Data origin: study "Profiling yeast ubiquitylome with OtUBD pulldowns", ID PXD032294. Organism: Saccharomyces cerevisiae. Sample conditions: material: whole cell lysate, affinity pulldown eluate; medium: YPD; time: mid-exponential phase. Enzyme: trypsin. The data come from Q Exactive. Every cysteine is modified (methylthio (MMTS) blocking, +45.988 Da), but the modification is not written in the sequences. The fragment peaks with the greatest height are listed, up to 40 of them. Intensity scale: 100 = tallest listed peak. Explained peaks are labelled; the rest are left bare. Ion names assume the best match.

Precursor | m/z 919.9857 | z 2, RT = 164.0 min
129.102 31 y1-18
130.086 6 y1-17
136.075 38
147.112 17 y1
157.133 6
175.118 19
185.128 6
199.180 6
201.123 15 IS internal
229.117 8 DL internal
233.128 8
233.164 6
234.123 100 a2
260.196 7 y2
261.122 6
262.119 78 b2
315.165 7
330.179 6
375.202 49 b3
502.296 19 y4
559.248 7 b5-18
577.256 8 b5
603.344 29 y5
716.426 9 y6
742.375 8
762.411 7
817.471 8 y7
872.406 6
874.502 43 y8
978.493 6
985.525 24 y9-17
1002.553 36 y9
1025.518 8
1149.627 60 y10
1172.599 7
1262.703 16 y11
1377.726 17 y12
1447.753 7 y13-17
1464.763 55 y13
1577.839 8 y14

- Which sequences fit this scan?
  NFISDLFQGTLTNQIK (near certain)